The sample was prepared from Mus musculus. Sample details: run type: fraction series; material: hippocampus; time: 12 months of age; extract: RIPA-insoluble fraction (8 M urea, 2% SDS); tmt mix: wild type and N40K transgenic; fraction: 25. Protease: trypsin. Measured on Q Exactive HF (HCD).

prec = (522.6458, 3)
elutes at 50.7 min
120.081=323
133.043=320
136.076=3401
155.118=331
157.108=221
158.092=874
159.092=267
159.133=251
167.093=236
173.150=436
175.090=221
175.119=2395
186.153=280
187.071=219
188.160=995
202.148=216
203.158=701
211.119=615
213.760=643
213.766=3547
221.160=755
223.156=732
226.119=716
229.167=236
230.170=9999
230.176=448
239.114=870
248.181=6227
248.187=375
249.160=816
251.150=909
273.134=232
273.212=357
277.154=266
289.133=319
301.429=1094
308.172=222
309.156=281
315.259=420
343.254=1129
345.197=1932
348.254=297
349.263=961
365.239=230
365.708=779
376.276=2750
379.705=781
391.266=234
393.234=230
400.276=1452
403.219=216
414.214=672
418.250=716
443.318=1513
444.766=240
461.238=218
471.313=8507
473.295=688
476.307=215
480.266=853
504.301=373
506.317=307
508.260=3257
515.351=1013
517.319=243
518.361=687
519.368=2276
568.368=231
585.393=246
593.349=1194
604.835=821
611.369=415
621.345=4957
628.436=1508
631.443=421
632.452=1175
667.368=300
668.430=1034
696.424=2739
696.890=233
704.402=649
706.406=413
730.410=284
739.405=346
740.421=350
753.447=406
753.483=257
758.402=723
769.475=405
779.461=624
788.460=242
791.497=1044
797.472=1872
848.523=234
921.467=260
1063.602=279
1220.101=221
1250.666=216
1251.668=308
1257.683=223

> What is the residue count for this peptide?
8 residues long.

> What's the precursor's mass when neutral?
1564.916 Da, i.e. (m/z − 1.00728) × 3.

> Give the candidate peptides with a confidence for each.
[+229.1629]-DYLHYIRK[+229.1629]
Confidence: almost certain, 98%

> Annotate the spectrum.
y1	376.276
y5^2	473.295
y7^2	611.369
b1	345.197
b2	508.260
b3	621.345
b4	758.402
b4^2	379.705
b5	921.467
b5^2	461.238
y2-17	515.351
y3-17	628.436
y4-17	791.497
a2	480.266
a3	593.349
a4	730.410
int(YLH)	414.214
immonium Y	136.076
cleaved tag	230.170